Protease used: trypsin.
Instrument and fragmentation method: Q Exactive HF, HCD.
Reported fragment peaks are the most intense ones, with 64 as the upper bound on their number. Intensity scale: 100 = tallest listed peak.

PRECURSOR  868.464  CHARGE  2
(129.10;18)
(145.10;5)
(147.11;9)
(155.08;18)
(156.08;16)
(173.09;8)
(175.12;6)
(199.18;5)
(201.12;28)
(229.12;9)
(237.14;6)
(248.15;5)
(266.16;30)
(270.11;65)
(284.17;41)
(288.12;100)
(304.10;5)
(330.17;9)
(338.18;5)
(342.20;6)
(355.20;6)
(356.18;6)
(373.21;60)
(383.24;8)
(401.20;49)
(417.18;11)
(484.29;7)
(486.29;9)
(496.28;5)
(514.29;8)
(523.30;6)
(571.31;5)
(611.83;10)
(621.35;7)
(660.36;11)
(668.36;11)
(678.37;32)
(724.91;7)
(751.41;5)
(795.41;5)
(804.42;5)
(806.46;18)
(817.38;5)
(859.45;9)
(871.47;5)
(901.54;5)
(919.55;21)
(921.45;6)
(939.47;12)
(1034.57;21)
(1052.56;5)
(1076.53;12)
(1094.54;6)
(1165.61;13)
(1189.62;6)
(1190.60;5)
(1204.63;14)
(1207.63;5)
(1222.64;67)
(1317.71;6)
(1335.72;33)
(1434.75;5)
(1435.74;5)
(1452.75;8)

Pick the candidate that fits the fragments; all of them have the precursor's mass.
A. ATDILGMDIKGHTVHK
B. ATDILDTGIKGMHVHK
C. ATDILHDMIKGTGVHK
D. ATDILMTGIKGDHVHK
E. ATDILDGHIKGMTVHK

Final answer: A, ATDILGMDIKGHTVHK.

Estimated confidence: 99%
Marked peaks:
147.11,y(1)+
284.17,y(2)+
383.24,y(3)+
484.29,y(4)+
621.35,y(5)+
678.37,y(6)+
806.46,y(7)+
919.55,y(8)+
1034.57,y(9)+
1165.61,y(10)+
1222.64,y(11)+
611.83,y(11)++
1335.72,y(12)+
668.36,y(12)++
724.91,y(13)++
173.09,b(2)+
288.12,b(3)+
401.20,b(4)+
514.29,b(5)+
571.31,b(6)+
817.38,b(8)+
1452.75,b(14)+
795.41,b(15)++
129.10,y(1)-H2O+
266.16,y(2)-H2O+
660.36,y(6)-H2O+
901.54,y(8)-H2O+
1204.63,y(11)-H2O+
1317.71,y(12)-H2O+
155.08,b(2)-H2O+
270.11,b(3)-H2O+
496.28,b(5)-H2O+
1434.75,b(14)-H2O+
1435.74,b(14)-NH3+
145.10,a(2)+
373.21,a(4)+
486.29,a(5)+
859.45,parent-H2O++
201.12,internal-TV
229.12,internal-DI
237.14,internal-VH
304.10,internal-GMD
330.17,internal-TDI
338.18,internal-HTV
342.20,internal-DIL
417.18,internal-LGMD